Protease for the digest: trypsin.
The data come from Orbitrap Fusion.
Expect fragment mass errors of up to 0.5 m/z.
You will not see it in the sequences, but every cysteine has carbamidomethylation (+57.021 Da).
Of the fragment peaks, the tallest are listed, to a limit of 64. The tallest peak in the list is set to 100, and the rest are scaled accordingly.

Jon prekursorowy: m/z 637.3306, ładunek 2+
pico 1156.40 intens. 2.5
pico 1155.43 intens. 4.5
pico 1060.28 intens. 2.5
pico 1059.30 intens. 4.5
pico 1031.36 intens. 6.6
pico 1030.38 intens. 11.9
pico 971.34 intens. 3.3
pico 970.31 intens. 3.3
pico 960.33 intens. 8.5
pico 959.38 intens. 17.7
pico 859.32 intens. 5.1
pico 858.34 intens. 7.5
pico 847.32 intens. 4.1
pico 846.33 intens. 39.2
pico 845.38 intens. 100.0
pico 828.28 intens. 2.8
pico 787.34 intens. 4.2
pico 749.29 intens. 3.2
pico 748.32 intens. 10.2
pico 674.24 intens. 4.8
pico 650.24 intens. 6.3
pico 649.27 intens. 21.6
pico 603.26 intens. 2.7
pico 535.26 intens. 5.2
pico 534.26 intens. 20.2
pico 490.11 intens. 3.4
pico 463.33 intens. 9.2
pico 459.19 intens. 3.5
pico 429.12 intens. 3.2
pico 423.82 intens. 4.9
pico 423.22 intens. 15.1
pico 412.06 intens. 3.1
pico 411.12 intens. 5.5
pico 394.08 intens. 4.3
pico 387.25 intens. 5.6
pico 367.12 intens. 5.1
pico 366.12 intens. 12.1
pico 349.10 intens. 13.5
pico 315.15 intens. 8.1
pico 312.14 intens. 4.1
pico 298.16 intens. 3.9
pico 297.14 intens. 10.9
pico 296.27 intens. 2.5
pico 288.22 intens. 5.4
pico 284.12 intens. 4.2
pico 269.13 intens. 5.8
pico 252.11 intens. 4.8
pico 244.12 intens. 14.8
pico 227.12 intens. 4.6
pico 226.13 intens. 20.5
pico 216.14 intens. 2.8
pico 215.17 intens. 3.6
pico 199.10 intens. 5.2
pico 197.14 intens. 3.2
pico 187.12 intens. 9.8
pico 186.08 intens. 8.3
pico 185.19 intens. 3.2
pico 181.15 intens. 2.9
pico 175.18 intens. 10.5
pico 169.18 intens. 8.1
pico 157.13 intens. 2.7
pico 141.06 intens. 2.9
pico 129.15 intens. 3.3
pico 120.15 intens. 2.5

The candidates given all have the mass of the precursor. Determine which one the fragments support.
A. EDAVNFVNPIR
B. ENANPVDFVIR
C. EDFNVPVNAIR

ENANPVDFVIR, candidate B.

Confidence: very strong
Annotation: 120.15 = imm F | 157.13 = y1-H2O | 175.18 = y1 | 226.13 = b2-H2O | 244.12 = b2 | 288.22 = y2 | 297.14 = b3-H2O | 315.15 = b3 | 387.25 = y3 | 411.12 = b4-H2O | 423.22 = y7 2+ | 429.12 = b4 | 534.26 = y4 | 535.26 = y4 13C | 649.27 = y5 | 650.24 = y5 13C | 748.32 = y6 | 749.29 = y6 13C | 845.38 = y7 | 846.33 = y7 13C | 959.38 = y8 | 960.33 = y8 13C | 1030.38 = y9 | 1031.36 = y9 13C